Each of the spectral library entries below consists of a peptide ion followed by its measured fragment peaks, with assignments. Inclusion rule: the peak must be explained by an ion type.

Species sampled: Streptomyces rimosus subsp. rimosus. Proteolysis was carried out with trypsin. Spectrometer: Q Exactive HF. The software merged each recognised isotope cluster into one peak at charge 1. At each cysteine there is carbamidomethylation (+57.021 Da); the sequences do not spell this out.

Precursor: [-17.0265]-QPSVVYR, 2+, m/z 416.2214
<peaks>
#1 60.045 (11) "imm. S"
#2 70.066 (70) "imm. P"
#3 72.082 (100) "imm. V"
#4 84.045 (13) "a1"
#5 101.072 (7) "imm. Q"
#6 112.087 (8) "imm. R-NH3"
#7 136.076 (17) "imm. Y"
#8 157.109 (4) "y1-H2O"
#9 158.093 (12) "y1-NH3"
#10 175.120 (76) "y1"
#11 181.097 (8) "a2"
#12 191.082 (8) "b2-H2O"
#13 209.092 (10) "b2"
#14 338.183 (13) "y2"
#15 437.252 (18) "y3"
#16 623.354 (8) "y5"
</peaks>
Estimated confidence: 0.90

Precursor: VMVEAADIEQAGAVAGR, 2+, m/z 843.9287
<peaks>
#1 175.120 (19) "y1"
#2 201.124 (22) "int VE-CO"
#3 203.122 (65) "a2"
#4 228.135 (9) "int GAV"
#5 229.119 (44) "int VE"
#6 231.117 (96) "b2"
#7 232.141 (17) "y2"
#8 300.156 (70) "int VEA"
#9 303.178 (28) "y3"
#10 330.186 (20) "b3"
#11 360.160 (16) "int MVE"
#12 371.194 (10) "int IEQ"
#13 387.151 (11) "int EAAD"
#14 402.247 (15) "y4"
#15 459.233 (11) "b4"
#16 486.220 (15) "int DIEQ"
#17 530.312 (40) "y6"
#18 601.348 (35) "y7"
#19 712.381 (9) "y8-NH3"
#20 716.334 (20) "b7"
#21 729.405 (48) "y8"
#22 858.445 (100) "y9"
#23 971.531 (65) "y10"
#24 1086.557 (100) "y11"
#25 1157.595 (65) "y12"
#26 1228.632 (80) "y13"
#27 1339.665 (12) "y14-H2O"
#28 1357.676 (66) "y14"
#29 1456.739 (41) "y15"
</peaks>
Estimated confidence: 0.99

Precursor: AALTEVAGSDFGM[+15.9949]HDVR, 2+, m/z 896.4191
<peaks>
#1 143.082 (9) "b2"
#2 175.119 (16) "y1"
#3 197.129 (9) "int LT-H2O"
#4 215.139 (11) "int LT"
#5 231.097 (19) "int TE"
#6 256.165 (24) "b3"
#7 274.188 (60) "y2"
#8 326.171 (9) "int LTE-H2O"
#9 330.167 (13) "int TEV"
#10 339.203 (20) "b4-H2O"
#11 344.182 (7) "int LTE"
#12 357.214 (17) "b4"
#13 389.215 (9) "y3"
#14 401.204 (5) "int TEVA"
#15 458.263 (6) "a5"
#16 468.246 (31) "b5-H2O"
#17 486.255 (23) "b5"
#18 526.275 (12) "y4"
#19 557.332 (6) "a6"
#20 567.317 (16) "b6-H2O"
#21 585.326 (13) "b6"
#22 638.351 (6) "b7-H2O"
#23 656.364 (5) "b7"
#24 666.334 (8) "y6-CH4SO"
#25 730.330 (11) "y6"
#26 768.843 (5) "y14++"
#27 813.401 (26) "y7-CH4SO"
#28 877.399 (20) "y7"
#29 928.434 (9) "y8-CH4SO"
#30 992.426 (9) "y8"
#31 1015.463 (13) "y9-CH4SO"
#32 1072.482 (65) "y10-CH4SO"
#33 1079.456 (15) "y9"
#34 1136.481 (80) "y10"
#35 1143.519 (86) "y11-CH4SO"
#36 1207.518 (100) "y11"
#37 1242.589 (34) "y12-CH4SO"
#38 1306.588 (41) "y12"
#39 1371.634 (16) "y13-CH4SO"
#40 1435.623 (9) "y13"
#41 1472.679 (16) "y14-CH4SO"
#42 1536.668 (7) "y14"
</peaks>
Estimated confidence: 0.99